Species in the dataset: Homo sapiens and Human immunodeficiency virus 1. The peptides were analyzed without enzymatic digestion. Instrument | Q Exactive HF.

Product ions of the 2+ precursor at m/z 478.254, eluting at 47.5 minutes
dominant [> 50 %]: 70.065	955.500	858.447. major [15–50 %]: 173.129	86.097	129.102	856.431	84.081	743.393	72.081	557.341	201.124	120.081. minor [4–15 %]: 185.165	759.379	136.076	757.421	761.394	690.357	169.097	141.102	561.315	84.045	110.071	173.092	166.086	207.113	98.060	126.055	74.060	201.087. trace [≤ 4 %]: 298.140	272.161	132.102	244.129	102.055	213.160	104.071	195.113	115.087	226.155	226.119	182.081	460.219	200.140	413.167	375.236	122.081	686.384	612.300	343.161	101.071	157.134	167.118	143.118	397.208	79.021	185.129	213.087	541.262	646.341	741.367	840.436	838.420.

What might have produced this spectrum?
PPAEWTRV - 0.99

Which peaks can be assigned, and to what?
375.236 (y3), 561.315 (y4), 690.357 (y5), 761.394 (y6), 858.447 (y7), 195.113 (b2), 838.420 (b7), 840.436 (y7-H2O), 167.118 (a2), 955.500 (precursor), 298.140 (int(PAE)), 741.367 (int(PAEWTR)), 70.065 (imm P), 72.081 (imm V), 74.060 (imm T), 84.045 (imm E-H2O), 102.055 (imm E)